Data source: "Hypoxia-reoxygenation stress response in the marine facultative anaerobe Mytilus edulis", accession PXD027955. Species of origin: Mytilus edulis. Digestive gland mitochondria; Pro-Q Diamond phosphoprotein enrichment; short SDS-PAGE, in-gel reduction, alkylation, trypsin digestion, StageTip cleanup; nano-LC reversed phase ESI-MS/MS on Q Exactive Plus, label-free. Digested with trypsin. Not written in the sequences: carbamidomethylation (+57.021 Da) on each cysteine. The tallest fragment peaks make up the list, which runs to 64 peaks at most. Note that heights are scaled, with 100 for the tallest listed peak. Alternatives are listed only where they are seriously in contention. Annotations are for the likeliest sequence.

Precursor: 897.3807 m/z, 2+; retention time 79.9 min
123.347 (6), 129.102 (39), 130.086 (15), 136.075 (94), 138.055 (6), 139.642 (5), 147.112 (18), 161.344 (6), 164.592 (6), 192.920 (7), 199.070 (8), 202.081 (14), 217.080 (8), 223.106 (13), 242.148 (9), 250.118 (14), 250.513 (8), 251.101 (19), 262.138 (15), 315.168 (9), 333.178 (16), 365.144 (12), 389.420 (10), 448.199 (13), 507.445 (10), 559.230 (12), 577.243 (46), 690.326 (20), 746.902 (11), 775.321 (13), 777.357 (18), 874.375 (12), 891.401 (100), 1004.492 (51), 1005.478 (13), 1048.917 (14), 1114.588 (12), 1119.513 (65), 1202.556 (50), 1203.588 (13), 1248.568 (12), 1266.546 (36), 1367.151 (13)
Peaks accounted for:
y1-H2O+: 129.10
y1-NH3+: 130.09
imm Y: 136.08
y1+: 147.11
SN internal: 202.08
a2+: 223.11
b2+: 251.10
y2+: 262.14
y3-H2O+: 315.17
y3+: 333.18
b3+: 365.14
y4+: 448.20
y5-H2O+: 559.23
y5+: 577.24
y6+: 690.33
y7+: 777.36
y8-NH3+: 874.38
y8+: 891.40
y9+: 1004.49
y10+: 1119.51
y11+: 1266.55
Sequence: YSNYM[+15.9949]DINSLEDADK
Assignment confidence: secure
Other possibilities: none
Calculated monoisotopic mass: 1792.7462 Da | Mass error: +0.4 ppm | Intensity explained: 71% | Backbone bonds with an ion: 13 of 14 | Precursor neutral mass: 1792.747 Da | Order not shown by the fragments: Y1-S2